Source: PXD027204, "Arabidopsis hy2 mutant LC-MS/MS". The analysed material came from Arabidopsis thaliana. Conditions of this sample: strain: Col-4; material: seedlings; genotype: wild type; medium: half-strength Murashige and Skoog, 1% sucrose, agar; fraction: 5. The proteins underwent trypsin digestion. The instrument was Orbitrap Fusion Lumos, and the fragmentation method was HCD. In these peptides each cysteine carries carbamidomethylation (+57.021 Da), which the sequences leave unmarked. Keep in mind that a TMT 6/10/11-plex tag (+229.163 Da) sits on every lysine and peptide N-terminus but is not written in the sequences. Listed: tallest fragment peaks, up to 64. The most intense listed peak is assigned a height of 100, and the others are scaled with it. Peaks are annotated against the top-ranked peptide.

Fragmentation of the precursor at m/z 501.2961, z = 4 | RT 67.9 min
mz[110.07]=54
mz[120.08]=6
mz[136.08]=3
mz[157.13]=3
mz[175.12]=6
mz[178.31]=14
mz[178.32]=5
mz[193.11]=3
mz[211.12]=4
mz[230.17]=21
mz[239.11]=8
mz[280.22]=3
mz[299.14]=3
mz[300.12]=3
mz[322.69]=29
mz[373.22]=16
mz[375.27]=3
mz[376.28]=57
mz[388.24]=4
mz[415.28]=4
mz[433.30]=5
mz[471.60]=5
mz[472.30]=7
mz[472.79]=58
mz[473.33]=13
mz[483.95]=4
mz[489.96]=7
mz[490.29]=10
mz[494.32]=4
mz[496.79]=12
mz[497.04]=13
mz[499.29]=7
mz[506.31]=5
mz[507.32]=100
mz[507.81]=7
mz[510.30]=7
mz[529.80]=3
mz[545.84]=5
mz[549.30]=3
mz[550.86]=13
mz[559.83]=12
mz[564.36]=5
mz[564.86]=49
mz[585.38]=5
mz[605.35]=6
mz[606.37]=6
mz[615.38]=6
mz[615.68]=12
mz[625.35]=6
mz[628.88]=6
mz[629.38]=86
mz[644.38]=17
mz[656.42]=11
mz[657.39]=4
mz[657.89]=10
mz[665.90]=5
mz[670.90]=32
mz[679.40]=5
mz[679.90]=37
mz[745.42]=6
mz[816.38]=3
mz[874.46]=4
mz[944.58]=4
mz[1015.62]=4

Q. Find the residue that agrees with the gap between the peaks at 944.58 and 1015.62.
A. A residue mass of 71.04, that of alanine (A), matches the observed gap of 71.04.

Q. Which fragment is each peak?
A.
y1+ 376.28
y2+ 507.32
y3+ 644.38
y3++ 322.69
y4+ 745.42
y4++ 373.22
y5+ 874.46
y7++ 529.80
b3++ 415.28
b4+ 944.58
b4++ 472.79
b5+ 1015.62
b6++ 564.86
b7++ 629.38
b8++ 679.90
b9+++ 499.29
y2-NH3+ 490.29
b8-H2O++ 670.90
precursor-H2O++++ 496.79
precursor-NH3++++ 497.04
internal TH-CO 211.12
internal TH 239.11
Imm-H 110.07
cleaved tag 230.17

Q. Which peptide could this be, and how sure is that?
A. KLEDAIETHMK, 0.99